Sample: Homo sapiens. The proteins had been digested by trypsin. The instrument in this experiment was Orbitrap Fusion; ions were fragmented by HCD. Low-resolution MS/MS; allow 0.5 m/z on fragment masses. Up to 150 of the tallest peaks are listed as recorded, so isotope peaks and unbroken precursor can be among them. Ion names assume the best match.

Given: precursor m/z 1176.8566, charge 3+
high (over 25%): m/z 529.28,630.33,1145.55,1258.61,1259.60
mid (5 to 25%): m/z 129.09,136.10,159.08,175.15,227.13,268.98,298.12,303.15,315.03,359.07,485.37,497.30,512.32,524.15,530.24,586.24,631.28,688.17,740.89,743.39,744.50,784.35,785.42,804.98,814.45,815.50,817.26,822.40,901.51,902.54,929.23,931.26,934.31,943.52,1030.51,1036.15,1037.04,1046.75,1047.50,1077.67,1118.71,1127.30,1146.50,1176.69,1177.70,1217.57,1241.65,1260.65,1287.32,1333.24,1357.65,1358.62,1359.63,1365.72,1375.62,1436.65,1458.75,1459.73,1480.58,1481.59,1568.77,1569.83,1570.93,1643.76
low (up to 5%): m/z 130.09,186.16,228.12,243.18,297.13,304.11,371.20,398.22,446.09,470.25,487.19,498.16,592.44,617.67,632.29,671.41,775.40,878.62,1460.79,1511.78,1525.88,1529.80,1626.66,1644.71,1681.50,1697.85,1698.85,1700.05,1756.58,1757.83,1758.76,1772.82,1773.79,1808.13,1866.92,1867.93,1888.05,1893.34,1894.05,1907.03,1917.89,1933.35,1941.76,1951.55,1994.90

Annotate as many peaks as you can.
175.15 is y1 +R | 303.15 is y2 +Q | 529.28 is y4 +PE | 630.33 is y5 +T | 743.39 is y6 +L | 814.45 is y7 +A | 901.51 is y8 +S | 1030.51 is y9 +E | 1145.55 is y10 +D | 1258.61 is y11 +I | 1357.65 is y12 +V | 1458.75 is y13 +T | 1529.80 is y14 +A | 1772.82 is y16 +EN | 359.07 is b3 +NDE | 446.09 is b4 +S | 688.17 is b6 +NK | 817.26 is b7 +E | 931.26 is b8 +N | 1480.58 is b13 | 740.89 is b13^2 | 1036.15 is b18^2 | 512.32 is y4-17 | 1511.78 is y14-18 | 1077.67 is b19-18^2 | 934.31 is b16-18^2 or y17-18^2 | 943.52 is b16^2 or y17^2 | 1127.30 is b20-18^2 or b20-17^2 | 136.10 is Imm-Y | 530.24 is y4 isotope | 631.28 is y5 isotope | 744.50 is y6 isotope | 815.50 is y7 isotope | 902.54 is y8 isotope | 1146.50 is y10 isotope | 1259.60 is y11 isotope | 1358.62 is y12 isotope | 1459.73 is y13 isotope | 1481.59 is b13 isotope | 1773.79 is y16 isotope

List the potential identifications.
NDESNKENSSEMDYLENATVIDESALTPEQR, high, 99%

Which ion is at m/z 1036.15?
It is b18^2 at m/z 1036.15: the first 18 residues (NDESNKENSSEMDYLENA), charge 2+.

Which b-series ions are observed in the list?
b3, b4, b6, b7, b8, b13 and b18.

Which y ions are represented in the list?
y1, y2, y4, y5, y6, y7, y8, y9, y10, y11, y12, y13, y14 and y16.